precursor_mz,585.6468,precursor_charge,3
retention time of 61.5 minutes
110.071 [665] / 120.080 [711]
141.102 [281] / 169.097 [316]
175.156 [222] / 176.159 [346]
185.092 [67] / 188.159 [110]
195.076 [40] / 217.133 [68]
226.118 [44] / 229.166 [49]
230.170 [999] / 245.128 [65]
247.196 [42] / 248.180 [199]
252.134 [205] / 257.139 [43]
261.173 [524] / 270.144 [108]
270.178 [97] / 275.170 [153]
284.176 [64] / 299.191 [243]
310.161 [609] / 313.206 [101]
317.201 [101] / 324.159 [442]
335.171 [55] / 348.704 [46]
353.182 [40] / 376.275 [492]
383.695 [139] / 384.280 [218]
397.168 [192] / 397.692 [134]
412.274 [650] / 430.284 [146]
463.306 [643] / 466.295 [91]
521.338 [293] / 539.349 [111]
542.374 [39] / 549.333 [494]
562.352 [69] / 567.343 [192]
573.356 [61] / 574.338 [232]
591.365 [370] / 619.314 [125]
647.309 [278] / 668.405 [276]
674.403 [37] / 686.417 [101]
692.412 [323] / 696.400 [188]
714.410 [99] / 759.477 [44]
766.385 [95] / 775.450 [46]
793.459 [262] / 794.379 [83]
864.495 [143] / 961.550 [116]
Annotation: y_1 = 376.275 | y_2 = 463.306 | y_3 = 591.365 | y_4 = 692.412 | y_5 = 793.459 | y_6 = 864.495 | y_7 = 961.550 | b_1 = 397.168 | b_3 = 647.309 | b_3^2 = 324.159 | b_4 = 794.379 | b_4^2 = 397.692 | y_3-H2O = 573.356 | y_3-NH3 = 574.338 | y_4-H2O = 674.403 | y_5-H2O = 775.450 | b_2-H3PO4 = 412.274 | b_3-H3PO4 = 549.333 | b_3-H3PO4^2 = 275.170 | b_4-H3PO4 = 696.400 | b_4-H3PO4^2 = 348.704 | a_3 = 619.314 | a_4 = 766.385 | internal-PA-CO = 141.102 | internal-PA = 169.097 | internal-FP-CO = 217.133 | internal-FP = 245.128 | internal-PAT-H2O = 252.134 | internal-PAT = 270.144 | Imm-H = 110.071 | Imm-F = 120.080 | whole tag = 230.170
Likeliest peptide: [TMT6plex]-S[Phospho]LHFPATTQSK[TMT6plex], very strong
Formula: C70[13C]8H126N17[15N]2O24P
Theoretical neutral mass: 1753.9170 Da
Share of listed intensity explained: 65%
From protein: Exophilin-5 (EXPH5, Q8NEV8)
Residues: 341-351
Neutral mass: 1753.919 Da

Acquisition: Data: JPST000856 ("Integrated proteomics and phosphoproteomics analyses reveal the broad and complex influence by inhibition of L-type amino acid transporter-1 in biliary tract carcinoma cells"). Source organism: Homo sapiens. Conditions of this sample: strain: KKU-213; material: biliary tract cancer cells; extract: IMAC phosphopeptide enrichment. Digestion of the proteins employed trypsin. The instrument in this experiment was Q Exactive.